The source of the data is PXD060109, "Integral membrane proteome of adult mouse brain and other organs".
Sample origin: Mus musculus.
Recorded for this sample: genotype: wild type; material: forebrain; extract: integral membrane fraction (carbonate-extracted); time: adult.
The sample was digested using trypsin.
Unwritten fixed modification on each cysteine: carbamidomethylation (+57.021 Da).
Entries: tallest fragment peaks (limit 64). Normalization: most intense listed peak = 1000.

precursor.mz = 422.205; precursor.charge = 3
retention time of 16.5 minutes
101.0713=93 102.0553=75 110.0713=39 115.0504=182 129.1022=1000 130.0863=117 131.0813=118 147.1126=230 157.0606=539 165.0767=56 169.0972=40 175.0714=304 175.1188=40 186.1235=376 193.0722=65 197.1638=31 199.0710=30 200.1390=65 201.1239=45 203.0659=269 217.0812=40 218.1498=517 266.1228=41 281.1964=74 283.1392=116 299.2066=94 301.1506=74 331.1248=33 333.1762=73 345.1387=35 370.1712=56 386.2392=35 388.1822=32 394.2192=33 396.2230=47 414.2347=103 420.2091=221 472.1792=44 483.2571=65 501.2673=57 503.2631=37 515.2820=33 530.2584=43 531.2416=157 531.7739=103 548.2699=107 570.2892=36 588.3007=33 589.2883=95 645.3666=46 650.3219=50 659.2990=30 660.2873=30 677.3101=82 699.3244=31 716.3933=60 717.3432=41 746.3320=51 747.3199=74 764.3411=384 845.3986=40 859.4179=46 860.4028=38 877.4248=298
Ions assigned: 147.1126 y1 +K | 218.1498 y2 +A | 333.1762 y3 +D | 420.2091 y4 +S | 548.2699 y5 +Q | 677.3101 y6 +E | 764.3411 y7 +S | 877.4248 y8 +I | 503.2631 y9++ +K | 531.7739 y10++ +G | 589.2883 y11++ +D | 203.0659 b2 +SD | 388.1822 b4 +GK | 501.2673 b5 +I | 588.3007 b6 +S | 717.3432 b7 +E | 845.3986 b8 +Q | 129.1022 y1-H2O | 130.0863 y1-NH3 | 200.1390 y2-H2O | 201.1239 y2-NH3 | 530.2584 y5-H2O | 531.2416 y5-NH3 | 266.1228 y5-NH3++ | 659.2990 y6-H2O | 660.2873 y6-NH3 | 746.3320 y7-H2O | 747.3199 y7-NH3 | 859.4179 y8-H2O | 860.4028 y8-NH3 | 370.1712 b4-H2O | 483.2571 b5-H2O | 570.2892 b6-H2O | 699.3244 b7-H2O | 175.0714 a2 | 186.1235 internal GK | 199.0710 internal SE-H2O | 217.0812 internal SE | 299.2066 internal GKI | 301.1506 internal DGK | 331.1248 internal QSD | 345.1387 internal SEQ | 386.2392 internal GKIS | 414.2347 internal DGKI | 101.0713 imm Q | 102.0553 imm E
ID: SDGKISEQSDAK
Confidence: high
Alternative assignments: none
Modifications: none | Calculated mass: 1263.5943 Da | Bond coverage: 11 of 11 | From protein: ATP synthase F(1) complex subunit alpha, mitochondrial (Atp5f1a, Q03265) | Organism: Mus musculus | Precursor neutral mass: 1263.593 Da | Order not shown by the fragments: none